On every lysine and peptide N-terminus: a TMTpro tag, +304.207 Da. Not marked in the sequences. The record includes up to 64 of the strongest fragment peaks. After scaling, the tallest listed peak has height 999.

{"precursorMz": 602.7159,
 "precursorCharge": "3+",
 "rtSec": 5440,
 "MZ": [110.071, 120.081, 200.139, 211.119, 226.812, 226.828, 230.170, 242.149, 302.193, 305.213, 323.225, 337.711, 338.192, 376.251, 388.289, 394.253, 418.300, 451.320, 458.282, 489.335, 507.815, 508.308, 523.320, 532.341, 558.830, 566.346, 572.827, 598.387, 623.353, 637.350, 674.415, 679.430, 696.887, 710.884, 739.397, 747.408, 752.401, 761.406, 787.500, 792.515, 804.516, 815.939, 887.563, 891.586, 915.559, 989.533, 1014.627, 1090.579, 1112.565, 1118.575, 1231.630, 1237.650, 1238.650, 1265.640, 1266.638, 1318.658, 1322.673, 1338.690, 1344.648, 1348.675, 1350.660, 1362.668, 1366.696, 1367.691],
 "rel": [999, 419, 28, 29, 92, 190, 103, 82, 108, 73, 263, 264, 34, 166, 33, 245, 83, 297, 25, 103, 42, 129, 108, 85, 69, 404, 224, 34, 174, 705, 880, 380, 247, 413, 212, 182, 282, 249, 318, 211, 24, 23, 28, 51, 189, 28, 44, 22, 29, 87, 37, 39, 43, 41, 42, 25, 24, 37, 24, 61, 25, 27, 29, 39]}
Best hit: INAALQVILDK - 99%
Theoretical neutral mass: 1805.1272 Da
Error: -0.7 ppm
Matched intensity: 30%
Bonds covered: 9 of 10
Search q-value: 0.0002
Source protein: Band 7 protein (Bd2304, Q6MKS9)
Protein positions: 133-143
Taxon: Bdellovibrio bacteriovorus
Precursor neutral mass: 1805.126 Da
Order not shown by the fragments: none
Matched peaks: 451.320 = y1 | 566.346 = y2 | 679.430 = y3 | 792.515 = y4 | 891.586 = y5 | 418.300 = b1 | 532.341 = b2 | 674.415 = b4 | 787.500 = b5 | 915.559 = b6 | 1014.627 = b7 | 887.563 = a6 | 305.213 = cleaved tag

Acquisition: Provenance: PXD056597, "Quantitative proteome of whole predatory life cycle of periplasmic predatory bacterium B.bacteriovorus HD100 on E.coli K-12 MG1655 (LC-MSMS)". The sample material stems from Bdellovibrio bacteriovorus HD100. Recorded for this sample: strain: HD100 and K-12 MG1655; material: cell pellet; genotype: wild type; medium: Ca/HEPES buffer. The sample was digested using trypsin. What were the spectra measured on? Orbitrap Fusion Lumos.